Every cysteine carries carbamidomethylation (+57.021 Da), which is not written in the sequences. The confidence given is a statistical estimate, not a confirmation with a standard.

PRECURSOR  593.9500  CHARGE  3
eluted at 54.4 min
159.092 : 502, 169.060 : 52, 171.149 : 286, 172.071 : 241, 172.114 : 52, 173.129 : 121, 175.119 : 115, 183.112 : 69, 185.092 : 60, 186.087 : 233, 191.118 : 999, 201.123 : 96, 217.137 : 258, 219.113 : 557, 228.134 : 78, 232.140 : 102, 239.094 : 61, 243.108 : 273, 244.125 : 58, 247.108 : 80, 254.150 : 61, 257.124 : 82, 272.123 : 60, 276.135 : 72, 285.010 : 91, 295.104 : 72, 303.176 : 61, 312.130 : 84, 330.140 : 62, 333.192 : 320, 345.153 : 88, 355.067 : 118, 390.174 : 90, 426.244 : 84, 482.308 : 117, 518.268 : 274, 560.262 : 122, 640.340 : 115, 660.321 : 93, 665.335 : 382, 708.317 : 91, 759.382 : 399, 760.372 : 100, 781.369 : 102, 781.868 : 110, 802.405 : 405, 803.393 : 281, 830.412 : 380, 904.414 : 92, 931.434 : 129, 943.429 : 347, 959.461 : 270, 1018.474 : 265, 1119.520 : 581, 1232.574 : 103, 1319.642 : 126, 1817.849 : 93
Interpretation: FAGNASITSEHFNTAGR 0.99
Formula: C76H114N24O26
Theoretical neutral mass: 1778.8336 Da
Error: -3.1 ppm
Intensity explained: 54%
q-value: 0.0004
Order not shown by the fragments: F1-A2, S6-I7, N13-T14
Annotation:
| m/z | ion |
|---|---|
| 175.12 | y1 |
| 232.14 | y2 |
| 303.18 | y3 |
| 518.27 | y5 |
| 665.34 | y6 |
| 802.41 | y7 |
| 931.43 | y8 |
| 1018.47 | y9 |
| 1119.52 | y10 |
| 560.26 | y10^2 |
| 1319.64 | y12 |
| 660.32 | y12^2 |
| 781.37 | y15^2 |
| 219.11 | b2 |
| 276.14 | b3 |
| 390.17 | b4 |
| 191.12 | a2 |
| 172.07 | int(GN) |
| 173.13 | int(SI-28) |
| 183.11 | int(SI-18) |
| 186.09 | int(NA) |
| 201.12 | int(SI) |
| 243.11 | int(AGN) |
| 330.14 | int(GNAS) |
| 781.87 | y15^2 13C |

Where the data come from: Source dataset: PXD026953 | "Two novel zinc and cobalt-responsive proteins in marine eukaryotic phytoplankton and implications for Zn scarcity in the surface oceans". Sample conditions: organism: Thalassiosira pseudonana; strain: CCMP1335; material: whole cells; treatment: cobalt added (no zinc); time: log phase; medium: EDTA-buffered trace metal seawater medium. Protein digestion was performed with trypsin. For these measurements the instrument was Q Exactive.